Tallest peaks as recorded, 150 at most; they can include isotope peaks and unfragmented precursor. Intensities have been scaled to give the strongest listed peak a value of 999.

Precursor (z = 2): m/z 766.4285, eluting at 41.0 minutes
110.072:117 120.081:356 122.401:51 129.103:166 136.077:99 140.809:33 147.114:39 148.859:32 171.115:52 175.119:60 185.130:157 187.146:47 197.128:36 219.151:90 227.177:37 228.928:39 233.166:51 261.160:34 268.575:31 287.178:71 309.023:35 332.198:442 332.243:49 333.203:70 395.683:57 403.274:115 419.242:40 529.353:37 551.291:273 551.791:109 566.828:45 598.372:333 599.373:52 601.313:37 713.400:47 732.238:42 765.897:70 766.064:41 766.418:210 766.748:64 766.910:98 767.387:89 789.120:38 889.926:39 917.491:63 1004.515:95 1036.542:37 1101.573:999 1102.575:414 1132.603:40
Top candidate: LAFVPSGFDPAALAR 90%
Formula: C72H110N18O19
Observed mass: 1530.842 Da
Residues the ladder does not order: L1-A2, G7-F8, P10-A14
Peak labels: 175.119 is y1, 598.372 is y6, 713.400 is y7, 917.491 is y9, 1004.515 is y10, 1101.573 is y11, 551.291 is y11(2+), 185.130 is b2, 332.198 is b3, 766.418 is p(2+), 197.128 is int. VP, 120.081 is imm(F), 333.203 is b3 isotope, 551.791 is y11(2+) isotope, 599.373 is y6 isotope, 1102.575 is y11 isotope

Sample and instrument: Conditions of this sample: material: cells; genotype: wild type; treatment: electron donor: methanol; dose: 20 mM; medium: sulfate basal medium with cobalt and vitamin B12; time: mid-exponential phase. The enzyme used for digestion was trypsin. Spectra were recorded on Orbitrap Exploris 480 using HCD fragmentation.